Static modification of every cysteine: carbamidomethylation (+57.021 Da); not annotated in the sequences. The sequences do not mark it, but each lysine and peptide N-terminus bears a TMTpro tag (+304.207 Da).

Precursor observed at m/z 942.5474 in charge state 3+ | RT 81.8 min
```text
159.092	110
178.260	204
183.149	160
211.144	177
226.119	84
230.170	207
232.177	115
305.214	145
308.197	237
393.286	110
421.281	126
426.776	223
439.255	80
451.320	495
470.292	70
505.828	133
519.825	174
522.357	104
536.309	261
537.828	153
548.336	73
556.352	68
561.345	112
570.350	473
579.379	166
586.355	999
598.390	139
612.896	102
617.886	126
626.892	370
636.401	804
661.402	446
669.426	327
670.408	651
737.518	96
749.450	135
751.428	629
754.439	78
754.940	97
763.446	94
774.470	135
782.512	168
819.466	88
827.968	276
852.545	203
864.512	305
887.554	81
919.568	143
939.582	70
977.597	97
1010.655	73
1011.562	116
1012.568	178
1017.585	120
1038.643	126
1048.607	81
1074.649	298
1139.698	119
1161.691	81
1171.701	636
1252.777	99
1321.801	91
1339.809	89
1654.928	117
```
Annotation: 159.092 (imm(W)), 183.149 (PL-CO internal), 211.144 (PL internal), 305.214 (tag ion), 308.197 (PPL internal), 421.281 (PPLI internal), 426.776 (b2++), 439.255 (PLID internal), 451.320 (y1), 470.292 (b3++), 519.825 (b4++), 522.357 (y2), 536.309 (PPLID internal), 537.828 (y8++), 561.345 (b5-H2O++), 570.350 (b5++), 579.379 (y3), 586.355 (y9++), 617.886 (b6-H2O++), 626.892 (b6++), 636.401 (y4), 661.402 (b7-H2O++), 670.408 (b7++), 737.518 (b1), 751.428 (y5), 754.439 (b8-H2O++), 754.940 (b8-NH3++), 763.446 (b8++), 827.968 (b9++), 852.545 (b2), 864.512 (y6), 939.582 (b3), 977.597 (y7), 1010.655 (a4), 1038.643 (b4), 1074.649 (y8), 1139.698 (b5), 1171.701 (y9), 1252.777 (b6), 1321.801 (b7-H2O), 1339.809 (b7), 1654.928 (b9)
Likeliest peptide: KDSVTLSWEPPLIDGGAK
Match confidence: 99%
PTMs: only the fixed ones
Formula: C110[13C]21H212N24[15N]6O37
Calculated monoisotopic mass: 2824.6156 Da
Matched intensity: 78%
Bonds covered: 17 of 17
Protein match: Titin (Ttn, A2ASS6)
Protein's organism: Mus musculus
Observed mass: 2824.620 Da
Order not fixed by the main ion series: none

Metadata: The biological material was derived from Mus musculus. Protease: trypsin. Fragmentation: HCD; instrument: Orbitrap Fusion Lumos.